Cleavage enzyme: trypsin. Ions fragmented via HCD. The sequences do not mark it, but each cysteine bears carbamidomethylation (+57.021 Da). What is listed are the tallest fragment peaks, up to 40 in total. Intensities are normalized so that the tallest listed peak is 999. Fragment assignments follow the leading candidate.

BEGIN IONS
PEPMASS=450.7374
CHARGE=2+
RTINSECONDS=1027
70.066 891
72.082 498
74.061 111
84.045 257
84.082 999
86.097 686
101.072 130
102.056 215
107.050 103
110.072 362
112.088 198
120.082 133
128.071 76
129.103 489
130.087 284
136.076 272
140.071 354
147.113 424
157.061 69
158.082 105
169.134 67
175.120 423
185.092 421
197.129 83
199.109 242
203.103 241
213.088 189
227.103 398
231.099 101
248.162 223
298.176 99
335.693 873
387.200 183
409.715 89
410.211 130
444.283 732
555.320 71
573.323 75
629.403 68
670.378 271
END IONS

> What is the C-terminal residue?
Lysine (K).

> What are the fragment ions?
70.066 immonium P
72.082 immonium V
74.061 immonium T
84.045 immonium E-H2O
84.082 immonium K-NH3
102.056 a1+
129.103 y1-H2O+
130.087 y1-NH3+
147.113 y1+
169.134 internal PV-CO
197.129 internal PV
199.109 internal TP
203.103 a2+
213.088 b2-H2O+
227.103 internal PE
231.099 b2+
248.162 y2+
298.176 internal PVT
335.693 y6++
444.283 y4+
555.320 y5-H2O+
573.323 y5+
670.378 y6+

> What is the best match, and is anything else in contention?
ETPEPVTK
P(correct): 0.99
Other contenders: nothing close

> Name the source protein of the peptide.
Uncharacterized protein C3orf38 (C3orf38, Q5JPI3), residues 109 to 116.